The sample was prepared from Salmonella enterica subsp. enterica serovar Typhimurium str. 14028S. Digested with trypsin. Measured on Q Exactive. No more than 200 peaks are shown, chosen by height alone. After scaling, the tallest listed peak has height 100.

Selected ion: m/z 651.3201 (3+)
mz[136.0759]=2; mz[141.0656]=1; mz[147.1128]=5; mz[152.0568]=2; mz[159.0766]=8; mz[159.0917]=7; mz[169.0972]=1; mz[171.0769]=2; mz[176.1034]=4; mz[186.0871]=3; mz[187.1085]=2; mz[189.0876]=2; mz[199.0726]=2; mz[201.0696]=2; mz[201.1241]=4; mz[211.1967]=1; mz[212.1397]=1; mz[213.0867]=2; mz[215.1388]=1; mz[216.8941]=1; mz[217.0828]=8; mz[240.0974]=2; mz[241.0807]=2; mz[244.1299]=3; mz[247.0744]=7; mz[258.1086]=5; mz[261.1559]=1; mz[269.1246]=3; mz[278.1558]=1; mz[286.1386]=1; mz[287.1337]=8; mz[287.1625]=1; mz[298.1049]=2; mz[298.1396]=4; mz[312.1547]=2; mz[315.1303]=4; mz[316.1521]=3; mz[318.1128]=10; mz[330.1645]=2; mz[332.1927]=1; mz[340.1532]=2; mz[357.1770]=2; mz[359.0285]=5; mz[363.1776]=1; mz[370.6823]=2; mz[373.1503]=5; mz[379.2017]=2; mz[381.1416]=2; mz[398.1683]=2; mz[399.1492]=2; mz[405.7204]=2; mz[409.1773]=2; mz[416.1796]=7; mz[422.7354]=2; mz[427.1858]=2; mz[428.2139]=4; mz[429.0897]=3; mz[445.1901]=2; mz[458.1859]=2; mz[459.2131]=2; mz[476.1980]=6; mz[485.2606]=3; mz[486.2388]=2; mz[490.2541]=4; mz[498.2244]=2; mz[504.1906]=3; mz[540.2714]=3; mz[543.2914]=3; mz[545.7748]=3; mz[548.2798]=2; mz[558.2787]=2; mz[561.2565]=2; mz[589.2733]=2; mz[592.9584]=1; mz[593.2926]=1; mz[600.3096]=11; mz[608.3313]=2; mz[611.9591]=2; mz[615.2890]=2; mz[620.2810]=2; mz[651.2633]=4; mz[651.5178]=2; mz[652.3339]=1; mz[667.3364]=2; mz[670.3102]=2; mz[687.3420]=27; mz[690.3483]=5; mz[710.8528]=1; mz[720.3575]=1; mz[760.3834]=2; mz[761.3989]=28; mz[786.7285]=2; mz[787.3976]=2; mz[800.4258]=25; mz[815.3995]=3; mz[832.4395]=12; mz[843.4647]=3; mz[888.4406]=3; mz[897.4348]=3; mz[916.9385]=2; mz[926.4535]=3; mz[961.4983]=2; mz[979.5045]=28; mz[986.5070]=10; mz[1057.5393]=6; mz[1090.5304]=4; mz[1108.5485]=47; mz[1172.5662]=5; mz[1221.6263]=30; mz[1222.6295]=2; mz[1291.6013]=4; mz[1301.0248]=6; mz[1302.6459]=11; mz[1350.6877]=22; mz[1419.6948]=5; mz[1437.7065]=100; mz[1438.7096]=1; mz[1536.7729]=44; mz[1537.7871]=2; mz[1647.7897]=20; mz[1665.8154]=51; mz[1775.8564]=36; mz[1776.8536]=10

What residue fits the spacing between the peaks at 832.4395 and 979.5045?
The gap is 147.0650, which matches phenylalanine (F), residue mass 147.0684.

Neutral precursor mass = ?
Take the m/z, subtract 1.00728, multiply what remains by 3, and you get 1950.938 Da.

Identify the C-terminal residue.
That is lysine (K).

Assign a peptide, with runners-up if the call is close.
TGQEVSEIEFAPRETMK
Probability correct: 99%

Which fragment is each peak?
147.1128 is y1, 278.1558 is y2, 379.2017 is y3, 761.3989 is y6, 832.4395 is y7, 979.5045 is y8, 490.2541 is y8^2, 1108.5485 is y9, 1221.6263 is y10, 1437.7065 is y12, 1536.7729 is y13, 1665.8154 is y14, 897.4348 is y15^2, 159.0766 is b2, 287.1337 is b3, 416.1796 is b4, 961.4983 is y8-H2O, 1090.5304 is y9-H2O, 545.7748 is y9-H2O^2, 1419.6948 is y12-H2O, 760.3834 is y13-NH3^2, 1775.8564 is y15-H2O, 888.4406 is y15-H2O^2, 916.9385 is y16-H2O^2, 141.0656 is b2-H2O, 269.1246 is b3-H2O, 398.1683 is b4-H2O, 399.1492 is b4-NH3, 498.2244 is b5-NH3, 169.0972 is int AP, 186.0871 is int GQ, 187.1085 is int VS, 189.0876 is int SE-CO, 199.0726 is int SE-H2O, 217.0828 is int SE, 240.0974 is int QE-H2O, 258.1086 is int QE, 298.1396 is int EVS-H2O, 312.1547 is int SEI-H2O, 315.1303 is int GQE, 316.1521 is int EVS, 330.1645 is int SEI, 357.1770 is int QEV, 445.1901 is int EVSE, 615.2890 is int PRETM, 1222.6295 is y10+i, 1438.7096 is y12+i, 1537.7871 is y13+i, 1776.8536 is y15-H2O+i
Likely co-fragmented peptide: MDAWLSGPNANK (2+, m/z 652.31): 247.0744 is b2, 261.1559 is y2, 318.1128 is b3, 332.1927 is y3, 504.1906 is b4, 543.2914 is y5, 600.3096 is y6, 687.3420 is y7, 800.4258 is y8, 986.5070 is y9, 1057.5393 is y10, 1172.5662 is y11